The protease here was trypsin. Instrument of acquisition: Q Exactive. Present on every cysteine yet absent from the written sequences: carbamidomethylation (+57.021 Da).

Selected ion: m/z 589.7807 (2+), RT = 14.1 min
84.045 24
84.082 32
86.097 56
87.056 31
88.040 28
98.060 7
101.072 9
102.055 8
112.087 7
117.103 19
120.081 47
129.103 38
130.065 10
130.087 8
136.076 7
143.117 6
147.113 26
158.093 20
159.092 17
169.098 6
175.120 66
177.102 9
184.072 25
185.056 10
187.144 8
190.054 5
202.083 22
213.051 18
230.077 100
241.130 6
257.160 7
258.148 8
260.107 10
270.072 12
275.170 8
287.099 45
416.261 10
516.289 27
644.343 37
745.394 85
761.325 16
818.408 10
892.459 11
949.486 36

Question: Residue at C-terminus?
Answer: R, that is, arginine.

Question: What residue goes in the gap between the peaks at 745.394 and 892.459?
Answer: Subtraction gives 147.065, which matches the residue mass of phenylalanine (F) (147.068).

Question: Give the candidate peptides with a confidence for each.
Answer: NDGFTQNNLR - 0.99

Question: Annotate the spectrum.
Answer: y1 (175.120), y4 (516.289), y5 (644.343), y6 (745.394), y7 (892.459), y8 (949.486), b2 (230.077), b3 (287.099), y1-NH3 (158.093), b2-NH3 (213.051), b3-NH3 (270.072), a1 (87.056), a2 (202.083), immonium Q-NH3 (84.045), immonium L/I (86.097), immonium D (88.040), immonium Q (101.072), immonium R-NH3 (112.087), immonium F (120.081)

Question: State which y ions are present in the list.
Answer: y1, y4, y5, y6, y7 and y8.